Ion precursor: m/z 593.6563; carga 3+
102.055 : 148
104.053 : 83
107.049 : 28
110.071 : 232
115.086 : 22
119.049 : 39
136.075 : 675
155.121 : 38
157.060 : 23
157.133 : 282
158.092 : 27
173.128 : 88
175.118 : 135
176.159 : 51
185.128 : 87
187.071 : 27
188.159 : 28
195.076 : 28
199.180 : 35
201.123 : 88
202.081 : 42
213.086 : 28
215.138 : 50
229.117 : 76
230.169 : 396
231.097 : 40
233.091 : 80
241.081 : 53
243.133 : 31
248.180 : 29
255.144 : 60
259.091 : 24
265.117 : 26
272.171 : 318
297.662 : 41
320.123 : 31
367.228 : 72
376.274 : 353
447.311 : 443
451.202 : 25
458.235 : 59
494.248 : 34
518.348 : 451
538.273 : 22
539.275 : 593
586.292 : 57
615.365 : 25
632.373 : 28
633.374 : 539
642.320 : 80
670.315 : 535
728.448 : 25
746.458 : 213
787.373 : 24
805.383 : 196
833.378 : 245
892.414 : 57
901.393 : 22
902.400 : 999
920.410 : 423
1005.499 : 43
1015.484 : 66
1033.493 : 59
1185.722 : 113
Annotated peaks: [(104.053, "immonium M"), (110.071, "immonium H"), (136.075, "immonium Y"), (173.128, "internal-SI-CO"), (187.071, "internal-DA"), (201.123, "internal-SI"), (229.117, "internal-LD"), (230.169, "cleaved tag"), (367.228, "b1"), (376.274, "y1"), (447.311, "y2"), (518.348, "y3"), (539.275, "b3"), (615.365, "y4-H2O"), (633.374, "y4"), (642.320, "a4"), (670.315, "b4"), (728.448, "y5-H2O"), (746.458, "y5"), (805.383, "a5"), (833.378, "b5"), (892.414, "a6"), (902.400, "b6-H2O"), (920.410, "b6"), (1005.499, "a7"), (1015.484, "b7-H2O"), (1033.493, "b7")]
Putative peptide: (tmt)-HGDMYSILDAAK(tmt) (0.99)
Modifications: a TMT 6/10/11-plex tag on the N-terminus and a TMT 6/10/11-plex tag on K12; Molecular formula: C73[13C]8H129N17[15N]2O23S; Theoretical neutral mass: 1777.9439 Da; Share of listed intensity explained: 76%; Bonds covered: 10 of 11; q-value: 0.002; From protein: Pre-rRNA-processing protein TSR1 homolog (NEMVEDRAFT_v1g170367, A7SGF5); Protein positions: 142-153

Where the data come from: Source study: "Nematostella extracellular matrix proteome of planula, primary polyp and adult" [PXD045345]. Sample species: Nematostella vectensis. Recorded for this sample: material: decellularized mesoglea (extracellular matrix). The peptides result from digestion with trypsin. Spectra from Q Exactive.